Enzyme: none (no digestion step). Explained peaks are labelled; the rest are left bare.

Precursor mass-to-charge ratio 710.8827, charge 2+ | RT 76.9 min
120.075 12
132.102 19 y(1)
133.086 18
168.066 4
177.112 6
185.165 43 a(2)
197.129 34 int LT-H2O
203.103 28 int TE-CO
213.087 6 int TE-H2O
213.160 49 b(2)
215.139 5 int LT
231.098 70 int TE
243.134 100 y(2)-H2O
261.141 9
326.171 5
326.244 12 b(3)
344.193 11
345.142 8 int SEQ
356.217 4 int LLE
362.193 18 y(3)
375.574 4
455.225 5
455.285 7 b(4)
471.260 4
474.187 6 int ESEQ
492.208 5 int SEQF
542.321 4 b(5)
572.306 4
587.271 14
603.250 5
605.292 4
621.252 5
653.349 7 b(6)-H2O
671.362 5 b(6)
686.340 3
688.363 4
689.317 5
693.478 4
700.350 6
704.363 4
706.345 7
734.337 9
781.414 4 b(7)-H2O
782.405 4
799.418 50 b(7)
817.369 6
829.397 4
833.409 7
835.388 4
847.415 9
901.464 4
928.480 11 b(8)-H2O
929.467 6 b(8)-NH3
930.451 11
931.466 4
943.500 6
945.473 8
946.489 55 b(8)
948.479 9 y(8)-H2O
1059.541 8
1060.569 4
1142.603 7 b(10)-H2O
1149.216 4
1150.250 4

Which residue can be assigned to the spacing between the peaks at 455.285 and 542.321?
A gap of 87.036 fits serine (S), residue mass 87.032.

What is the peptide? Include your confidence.
VLLESEQFLTEL
Match confidence: 0.99
Alternatives: none

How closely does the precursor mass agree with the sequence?
Against the calculated m/z of 710.8821, the error is +0.8 ppm.